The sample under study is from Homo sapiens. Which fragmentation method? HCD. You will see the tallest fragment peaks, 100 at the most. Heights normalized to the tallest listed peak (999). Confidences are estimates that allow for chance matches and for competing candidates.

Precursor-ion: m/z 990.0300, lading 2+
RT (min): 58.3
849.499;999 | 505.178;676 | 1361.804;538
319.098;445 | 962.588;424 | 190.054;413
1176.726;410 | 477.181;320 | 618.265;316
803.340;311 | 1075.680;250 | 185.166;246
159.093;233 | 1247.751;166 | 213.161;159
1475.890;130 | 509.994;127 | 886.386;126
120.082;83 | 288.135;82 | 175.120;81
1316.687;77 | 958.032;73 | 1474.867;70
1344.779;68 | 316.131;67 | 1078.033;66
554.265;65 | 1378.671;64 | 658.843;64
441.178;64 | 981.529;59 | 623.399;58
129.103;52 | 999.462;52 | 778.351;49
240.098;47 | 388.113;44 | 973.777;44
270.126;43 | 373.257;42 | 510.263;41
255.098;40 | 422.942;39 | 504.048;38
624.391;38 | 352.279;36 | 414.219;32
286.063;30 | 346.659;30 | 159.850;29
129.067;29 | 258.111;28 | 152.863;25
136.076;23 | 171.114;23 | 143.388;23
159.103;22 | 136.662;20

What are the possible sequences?
- (ac)-M(ox)EWINATLLPEHIVVR: near certain, 99%

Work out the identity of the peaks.
159.093 imm W, 175.120 y1, 185.166 internal IV-CO, 190.054 b1, 213.161 internal IV, 255.098 b2-CH4SO, 288.135 internal EW-CO, 316.131 internal EW, 319.098 b2, 373.257 y3, 441.178 b3-CH4SO, 477.181 a3, 505.178 b3, 554.265 b4-CH4SO, 618.265 b4, 623.399 y5, 624.391 y11^2+, 803.340 b6, 849.499 y7, 886.386 b7-H2O, 958.032 parent-CH4SO^2+, 962.588 y8, 981.529 parent-NH3^2+, 999.462 b8-H2O, 1075.680 y9, 1176.726 y10, 1247.751 y11, 1344.779 y12-NH3, 1361.804 y12, 1474.867 y13

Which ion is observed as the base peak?
Peak m/z 849.499 -> y7: the last 7 residues (PEHIVVR), charge 1+.

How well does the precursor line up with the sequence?
Using the theoretical m/z of 990.0246, one obtains an error of +5.5 ppm.

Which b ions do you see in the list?
b1, b2, b3, b4 and b6.

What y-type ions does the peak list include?
y1, y3, y5, y7, y8, y9, y10, y11, y12 and y13.